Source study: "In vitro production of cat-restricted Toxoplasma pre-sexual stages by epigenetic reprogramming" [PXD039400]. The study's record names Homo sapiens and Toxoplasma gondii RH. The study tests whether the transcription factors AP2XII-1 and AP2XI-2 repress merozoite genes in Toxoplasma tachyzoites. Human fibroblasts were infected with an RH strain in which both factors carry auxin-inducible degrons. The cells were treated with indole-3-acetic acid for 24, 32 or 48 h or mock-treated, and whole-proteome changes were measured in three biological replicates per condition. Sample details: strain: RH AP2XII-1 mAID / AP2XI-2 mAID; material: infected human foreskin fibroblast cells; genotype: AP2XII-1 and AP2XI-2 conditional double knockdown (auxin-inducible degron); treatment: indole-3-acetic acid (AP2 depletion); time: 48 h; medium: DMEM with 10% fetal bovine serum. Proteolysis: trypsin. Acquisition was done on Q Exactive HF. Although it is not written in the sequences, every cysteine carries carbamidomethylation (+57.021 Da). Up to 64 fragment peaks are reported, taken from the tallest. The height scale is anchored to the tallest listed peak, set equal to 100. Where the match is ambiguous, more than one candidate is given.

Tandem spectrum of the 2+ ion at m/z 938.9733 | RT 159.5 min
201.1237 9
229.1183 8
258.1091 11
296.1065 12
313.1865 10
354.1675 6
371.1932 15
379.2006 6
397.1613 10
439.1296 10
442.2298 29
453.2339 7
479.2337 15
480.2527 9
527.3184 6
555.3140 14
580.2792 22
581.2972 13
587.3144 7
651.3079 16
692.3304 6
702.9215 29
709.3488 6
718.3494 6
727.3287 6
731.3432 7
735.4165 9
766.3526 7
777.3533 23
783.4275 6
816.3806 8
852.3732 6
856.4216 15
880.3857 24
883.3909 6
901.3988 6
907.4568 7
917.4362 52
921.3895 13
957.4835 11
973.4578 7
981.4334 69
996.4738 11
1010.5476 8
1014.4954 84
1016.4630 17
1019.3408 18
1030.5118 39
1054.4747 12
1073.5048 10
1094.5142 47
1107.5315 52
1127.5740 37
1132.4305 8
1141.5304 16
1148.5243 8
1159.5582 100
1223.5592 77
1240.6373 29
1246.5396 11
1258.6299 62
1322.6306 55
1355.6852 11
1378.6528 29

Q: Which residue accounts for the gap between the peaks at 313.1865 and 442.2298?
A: The gap equals 129.0433 and corresponds to glutamate (E), which has a residue mass of 129.0426.

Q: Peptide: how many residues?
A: It contains 17 residues.

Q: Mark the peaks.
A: {"y4+": 479.2337, "y5+ +T": 580.2792, "y6+ +A": 651.3079, "y7+ +D": 766.3526, "y8+ +N": 880.3857, "y9+ +T": 981.4334, "y10+ +I": 1094.5142, "y11+ +E": 1223.5592, "y12+ +V": 1322.6306, "y13++ +L": 718.3494, "b3+ +ALQ": 313.1865, "b4+ +E": 442.2298, "b5+ +L": 555.3140, "b7+ +VE": 783.4275, "y6-CH4SO+": 587.3144, "y8-CH4SO+": 816.3806, "y9-CH4SO+": 917.4362, "y10-CH4SO+": 1030.5118, "y11-CH4SO+": 1159.5582, "y12-CH4SO+": 1258.6299, "y13-H2O++": 709.3488, "a5+": 527.3184, "internal LQE": 371.1932}

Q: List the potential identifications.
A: ALQELVEITNDATM[Oxidation]ANK [99%]
Another precursor seems to contribute: VECYDYDNDGSHDLIGTFQTTMTK, charge 3, m/z 937.41; its peaks: b2+ 229.1183, y3+ 379.2006, y4+ 480.2527, y5+ 581.2972, y7+ 856.4216, y9+ 1014.4954, y10+ 1127.5740, y12+ 1355.6852